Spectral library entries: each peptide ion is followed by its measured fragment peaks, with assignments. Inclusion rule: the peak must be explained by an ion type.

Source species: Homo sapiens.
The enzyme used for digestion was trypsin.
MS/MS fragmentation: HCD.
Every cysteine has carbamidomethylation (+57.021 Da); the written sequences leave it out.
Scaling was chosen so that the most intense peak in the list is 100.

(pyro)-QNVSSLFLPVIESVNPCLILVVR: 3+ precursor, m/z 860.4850
'120.082','24' "F immonium"
'169.098','4' "int(VS-H2O)"
'169.134','25' "int(PV-CO)"
'175.120','17' "y1"
'187.109','5' "int(VS)"
'197.130','35' "int(PV)"
'201.125','8' "int(SL)"
'226.084','9' "b2"
'243.135','4' "int(IE)"
'261.161','12' "int(LF)"
'274.189','10' "y2"
'297.157','45' "a3"
'310.213','25' "int(LPV)"
'325.152','77' "b3"
'371.180','3' "int(PCL)"
'373.257','8' "y3"
'384.189','4' "a4"
'394.173','15' "b4-H2O"
'412.183','42' "b4"
'423.298','4' "int(LPVI)"
'439.257','22' "int(PVIE)"
'481.206','22' "b5-H2O"
'484.262','5' "int(PCLI)"
'485.302','17' "y8++"
'526.287','4' "int(PVIES)"
'594.291','53' "b6-H2O"
'599.429','10' "y5"
'612.302','9' "b6"
'712.520','14' "y6"
'759.376','17' "b7"
'854.502','7' "y15++"
'872.538','9' "y7"
'969.595','100' "y8"
'1083.640','60' "y9"
'1182.706','11' "y10"
'1269.736','18' "y11"
'1398.789','14' "y12"
Certainty: confident

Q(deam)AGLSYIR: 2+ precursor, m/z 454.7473
'136.076','5' "Y immonium"
'143.119','13' "int(GL-CO)"
'158.093','2' "y1-NH3"
'171.113','3' "int(GL)"
'173.093','13' "a2"
'173.129','2' "int(LS-CO)"
'175.120','16' "y1"
'183.077','16' "b2-H2O"
'183.114','2' "int(LS-H2O)"
'201.088','3' "b2"
'201.125','2' "int(LS)"
'223.109','2' "int(SY-CO)"
'240.099','2' "b3-H2O"
'240.136','2' "int(GLS-H2O)"
'251.103','3' "int(SY)"
'258.109','3' "b3"
'258.145','3' "int(GLS)"
'271.178','5' "y2-NH3"
'288.204','11' "y2"
'345.702','4' "y6-H2O++"
'353.185','3' "b4-H2O"
'440.216','5' "b5-H2O"
'451.268','22' "y3"
'520.291','2' "y4-H2O"
'521.277','3' "y4-NH3"
'538.301','100' "y4"
'651.384','7' "y5"
'690.395','3' "y6-H2O"
'708.406','40' "y6"
'779.444','4' "y7"
Certainty: confident

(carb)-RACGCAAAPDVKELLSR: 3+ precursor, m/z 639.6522
'143.081','7' "int(AA)"
'173.128','13' "int(LS-CO)"
'175.119','93' "y1"
'183.113','12' "int(LS-H2O)"
'185.092','12' "int(PD-CO)"
'200.114','7' "b1"
'201.123','9' "int(LS)"
'213.087','50' "int(PD)"
'228.171','7' "int(VK)"
'240.133','8' "int(AAP)"
'262.150','8' "y2"
'284.125','7' "int(APD)"
'312.155','20' "int(PDV)"
'360.138','9' "b6++"
'373.232','10' "y6++"
'375.236','8' "y3"
'422.767','12' "y7++"
'488.319','48' "y4"
'528.806','45' "y9++"
'599.351','7' "y5-H2O"
'617.362','100' "y5"
'648.238','30' "b5"
'691.275','10' "a6"
'719.272','60' "b6"
'745.459','61' "y6"
'762.314','9' "a7"
'773.288','8' "b7-NH3"
'790.305','47' "b7"
'833.354','36' "a8"
'844.525','33' "y7"
'861.348','47' "b8"
'959.552','26' "y8"
'1056.394','15' "b10-NH3"
'1056.596','75' "y9"
'1073.417','36' "b10"
'1127.643','9' "y10"
Certainty: confident

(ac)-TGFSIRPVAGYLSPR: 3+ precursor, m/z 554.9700
'116.071','6' "a1"
'120.081','100' "F immonium"
'136.076','43' "Y immonium"
'144.066','6' "b1"
'173.129','7' "int(SI-CO)"
'175.119','15' "y1"
'177.103','37' "int(GF-CO)"
'183.077','19' "b2-H2O"
'201.124','16' "int(SI)"
'205.096','4' "int(GF)"
'228.136','3' "y4-NH3++"
'235.108','3' "int(FS)"
'255.145','4' "y2-NH3"
'272.174','6' "y2"
'292.129','4' "int(GFS)"
'320.161','16' "a3"
'348.156','5' "b3"
'359.203','38' "y3"
'435.192','4' "b4"
'472.290','50' "y4"
'558.320','4' "y10++"
'606.341','21' "y11-NH3++"
'614.872','5' "y11++"
'635.356','6' "y5"
'658.380','38' "y12++"
'692.373','19' "y6"
'704.381','4' "b6"
'760.422','7' "y14++"
'760.930','13' "y14++ iso1"
'763.417','5' "y7"
'959.516','4' "y9"
'1028.553','5' "b10"
Certainty: confident

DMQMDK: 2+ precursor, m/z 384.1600
'129.104','20' "y1-H2O"
'130.088','19' "y1-NH3"
'147.116','28' "y1"
'219.084','100' "a2"
'229.068','5' "b2-H2O"
'244.135','3' "y2-H2O"
'247.078','15' "b2"
'262.144','27' "y2"
'357.129','13' "b3-H2O"
'375.141','13' "b3"
'393.188','27' "y3"
'503.241','40' "y4-H2O"
'504.223','94' "y4-NH3"
'521.248','41' "y4"
'652.295','6' "y5"
Certainty: confident

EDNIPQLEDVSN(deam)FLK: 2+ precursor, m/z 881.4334
'130.086','2' "y1-NH3"
'147.113','2' "y1"
'200.140','8' "int(NI-CO)"
'226.120','9' "int(PQ)"
'227.067','11' "b2-H2O"
'228.135','2' "int(NI)"
'230.077','2' "int(DN)"
'245.078','11' "b2"
'260.198','5' "y2"
'331.126','2' "a3"
'339.203','6' "int(IPQ)"
'341.110','58' "b3-H2O"
'343.165','1' "int(DNI)"
'359.121','74' "b3"
'407.269','11' "y3"
'444.210','45' "a4"
'454.195','8' "b4-H2O"
'468.249','4' "int(PQLE)"
'472.206','27' "b4"
'522.294','9' "y4"
'583.274','6' "int(PQLED)"
'609.327','11' "y5"
'637.329','1' "y11-NH3++"
'645.835','11' "y11++"
'702.380','1' "y12++"
'708.397','5' "y6"
'810.407','3' "b7"
'823.430','7' "y7"
'934.446','1' "y8-H2O"
'952.469','13' "y8"
'1065.548','10' "y9"
'1272.654','4' "y11-H2O"
'1290.663','100' "y11"
Certainty: confident